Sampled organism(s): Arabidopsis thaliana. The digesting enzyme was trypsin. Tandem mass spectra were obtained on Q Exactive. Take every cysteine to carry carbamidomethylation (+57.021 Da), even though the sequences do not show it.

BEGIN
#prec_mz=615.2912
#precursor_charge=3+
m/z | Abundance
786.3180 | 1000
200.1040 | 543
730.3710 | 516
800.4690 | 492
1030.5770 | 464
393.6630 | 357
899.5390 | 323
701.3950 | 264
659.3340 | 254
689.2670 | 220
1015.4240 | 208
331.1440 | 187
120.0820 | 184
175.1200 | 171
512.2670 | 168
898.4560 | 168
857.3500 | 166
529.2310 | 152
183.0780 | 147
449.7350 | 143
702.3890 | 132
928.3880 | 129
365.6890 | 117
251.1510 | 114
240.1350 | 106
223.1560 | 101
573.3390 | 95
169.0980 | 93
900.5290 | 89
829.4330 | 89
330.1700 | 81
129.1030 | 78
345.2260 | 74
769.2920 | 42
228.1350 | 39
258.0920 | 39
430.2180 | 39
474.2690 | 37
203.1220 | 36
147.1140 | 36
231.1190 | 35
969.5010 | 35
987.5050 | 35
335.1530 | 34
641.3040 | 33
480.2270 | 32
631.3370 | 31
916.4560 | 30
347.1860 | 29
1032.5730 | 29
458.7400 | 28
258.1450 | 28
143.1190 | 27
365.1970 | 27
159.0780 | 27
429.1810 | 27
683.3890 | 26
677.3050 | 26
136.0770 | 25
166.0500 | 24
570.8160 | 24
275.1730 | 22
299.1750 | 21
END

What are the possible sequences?
HLNFFAVSAAPCGHCR
Assignment confidence: 0.99
Other contenders: none in contention

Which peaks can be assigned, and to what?
120.08 (imm(F)), 159.08 (internal SA), 169.10 (internal AP), 175.12 (y1), 223.16 (a2), 228.14 (internal LN), 240.14 (internal AAP), 251.15 (b2), 258.09 (internal PC), 258.15 (internal AVS), 330.17 (b5++), 335.15 (y2), 347.19 (b3-H2O), 365.20 (b3), 365.69 (b6++), 393.66 (y6++), 429.18 (y7++), 449.74 (b8-H2O++), 458.74 (b8++), 480.23 (internal NFFA), 512.27 (b4), 529.23 (y4), 631.34 (a5), 659.33 (b5), 689.27 (y5), 730.37 (b6), 769.29 (y6-NH3), 786.32 (y6), 829.43 (b7), 857.35 (y7), 898.46 (b8-H2O), 928.39 (y8), 969.50 (b9-H2O), 987.51 (b9), 1015.42 (y9)

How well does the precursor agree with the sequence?
We calculate m/z 615.2875, so the error is +6.0 ppm.

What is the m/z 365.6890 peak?
Ion b6++ is the peak at m/z 365.6890: the first 6 residues (HLNFFA), charge 2+.

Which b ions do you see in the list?
b2, b3, b4, b5, b6, b7, b8 and b9.

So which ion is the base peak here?
m/z 786.3180 is assigned as y6, that is, the last 6 residues (PCGHCR), charge 1+.